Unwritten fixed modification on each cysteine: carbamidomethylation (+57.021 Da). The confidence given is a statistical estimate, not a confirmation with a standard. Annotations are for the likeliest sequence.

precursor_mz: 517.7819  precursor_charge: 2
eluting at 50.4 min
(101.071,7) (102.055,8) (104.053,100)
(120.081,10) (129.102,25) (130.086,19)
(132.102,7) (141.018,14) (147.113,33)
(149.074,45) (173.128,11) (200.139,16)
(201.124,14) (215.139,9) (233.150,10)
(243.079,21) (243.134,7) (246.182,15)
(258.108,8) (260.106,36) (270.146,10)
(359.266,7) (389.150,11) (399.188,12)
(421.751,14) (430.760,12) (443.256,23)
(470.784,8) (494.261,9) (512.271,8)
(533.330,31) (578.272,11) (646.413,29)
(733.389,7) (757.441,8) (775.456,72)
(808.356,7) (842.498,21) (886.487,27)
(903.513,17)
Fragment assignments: 101.071: imm. Q, 102.055: imm. E, 104.053: imm. M, 129.102: y1-18, 130.086: y1-17, 147.113: y1, 173.128: IS-28 internal, 201.124: IS internal, 215.139: y4-17(2+), 243.079: b2-17, 243.134: EI internal, 246.182: y2, 258.108: QE internal, 260.106: b2, 359.266: y3, 389.150: b3, 443.256: y8-18(2+), 533.330: y5, 646.413: y6, 757.441: y7-18, 775.456: y7, 886.487: y8-17, 903.513: y8
Best match: MQEISSLVK, probability 99%
Modified residues: none
Theoretical neutral mass: 1033.5478 Da
Intensity explained: 71%
Observed mass: 1033.549 Da

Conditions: The origin of the sample is Homo sapiens. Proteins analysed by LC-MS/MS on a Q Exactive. The sample: method: Q Exactive, LC-MS/MS. The proteins had been digested by trypsin. Fragmentation used: HCD.